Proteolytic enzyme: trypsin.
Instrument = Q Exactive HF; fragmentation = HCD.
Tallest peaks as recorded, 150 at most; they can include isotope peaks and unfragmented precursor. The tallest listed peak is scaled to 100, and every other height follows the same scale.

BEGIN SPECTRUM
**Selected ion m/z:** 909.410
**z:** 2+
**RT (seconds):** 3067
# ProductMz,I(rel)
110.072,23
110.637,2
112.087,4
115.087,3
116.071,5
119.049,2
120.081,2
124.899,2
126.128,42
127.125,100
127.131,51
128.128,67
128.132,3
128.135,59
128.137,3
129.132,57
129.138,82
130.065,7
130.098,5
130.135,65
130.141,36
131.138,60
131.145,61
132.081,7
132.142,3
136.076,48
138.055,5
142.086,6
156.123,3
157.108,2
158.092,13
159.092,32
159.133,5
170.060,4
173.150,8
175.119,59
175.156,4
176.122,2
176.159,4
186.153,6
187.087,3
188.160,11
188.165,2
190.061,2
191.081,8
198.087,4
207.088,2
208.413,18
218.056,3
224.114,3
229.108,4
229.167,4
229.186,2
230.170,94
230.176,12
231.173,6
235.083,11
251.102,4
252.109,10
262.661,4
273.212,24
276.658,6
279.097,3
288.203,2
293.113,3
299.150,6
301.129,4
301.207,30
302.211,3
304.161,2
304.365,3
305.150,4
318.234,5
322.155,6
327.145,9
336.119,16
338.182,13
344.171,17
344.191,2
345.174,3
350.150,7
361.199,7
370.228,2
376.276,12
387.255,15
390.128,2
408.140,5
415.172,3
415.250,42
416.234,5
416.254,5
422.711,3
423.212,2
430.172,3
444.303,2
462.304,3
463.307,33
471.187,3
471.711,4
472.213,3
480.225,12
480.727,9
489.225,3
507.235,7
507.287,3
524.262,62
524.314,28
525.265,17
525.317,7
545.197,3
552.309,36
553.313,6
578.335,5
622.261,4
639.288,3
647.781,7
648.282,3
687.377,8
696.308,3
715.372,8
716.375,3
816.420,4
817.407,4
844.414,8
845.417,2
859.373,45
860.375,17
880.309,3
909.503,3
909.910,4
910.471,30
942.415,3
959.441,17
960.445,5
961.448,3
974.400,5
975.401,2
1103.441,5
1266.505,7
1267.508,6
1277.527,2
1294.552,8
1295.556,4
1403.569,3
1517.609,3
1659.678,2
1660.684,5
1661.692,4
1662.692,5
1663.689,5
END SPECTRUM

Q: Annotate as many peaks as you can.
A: 175.12 [y1] | 361.20 [y2] | 524.26 [y3] | 639.29 [y4] | 696.31 [y5] | 859.37 [y6] | 974.40 [y7] | 1103.44 [y8] | 1266.51 [y9] | 1403.57 [y10] | 1517.61 [y11] | 301.21 [b1] | 415.25 [b2] | 552.31 [b3] | 715.37 [b4] | 844.41 [b5] | 959.44 [b6] | 480.23 [b6(2+)] | 1294.55 [b9] | 647.78 [b9(2+)] | 157.11 [y1-18] | 158.09 [y1-17] | 344.17 [y2-17] | 507.24 [y3-17] | 622.26 [y4-17] | 942.42 [b6-17] | 471.71 [b6-17(2+)] | 1277.53 [b9-17] | 273.21 [a1] | 387.26 [a2] | 524.31 [a3] | 687.38 [a4] | 816.42 [a5] | 224.11 [internal NH-28] | 251.10 [internal DY-28] | 252.11 [internal NH] | 279.10 [internal DY] | 293.11 [internal YE] | 301.13 [internal HY] | 322.16 [internal YW-28] | 336.12 [internal DYG] | 350.15 [internal YW] | 390.13 [internal YED-18] | 408.14 [internal YED] | 415.17 [internal NHY] | 430.17 [internal HYE] | 545.20 [internal HYED] | 110.07 [imm(H)] | 112.09 [imm(R-17)] | 136.08 [imm(Y)] | 159.09 [imm(W)] | 230.17 [tag ion] | 126.13 [reporter] | 127.13 [reporter] | 127.13 [reporter] | 128.13 [reporter] | 128.13 [reporter] | 128.14 [reporter] | 128.14 [reporter] | 129.13 [reporter] | 129.14 [reporter] | 130.14 [reporter] | 130.14 [reporter] | 131.14 [reporter] | 131.15 [reporter] | 132.14 [reporter+i] | 176.12 [y1+i] | 231.17 [tag ion+i] | 302.21 [b1+i] | 345.17 [y2-17+i] | 416.25 [b2+i] | 472.21 [b6-17(2+)+i] | 480.73 [b6(2+)+i] | 525.27 [y3+i] | 525.32 [a3+i] | 553.31 [b3+i] | 648.28 [b9(2+)+i] | 716.38 [b4+i] | 845.42 [b5+i] | 860.38 [y6+i] | 960.45 [b6+i] | 961.45 [b6+2i] | 975.40 [y7+i] | 1267.51 [y9+i] | 1295.56 [b9+i]

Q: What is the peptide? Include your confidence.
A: [+229.1629]-ANHYEDYGDYWR - almost certain

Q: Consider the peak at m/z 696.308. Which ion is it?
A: Assignment for m/z 696.308: y5, i.e. the last 5 residues (GDYWR), charge 1+.

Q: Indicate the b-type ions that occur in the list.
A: b1, b2, b3, b4, b5, b6 and b9.

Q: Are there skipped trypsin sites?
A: Zero missed sites.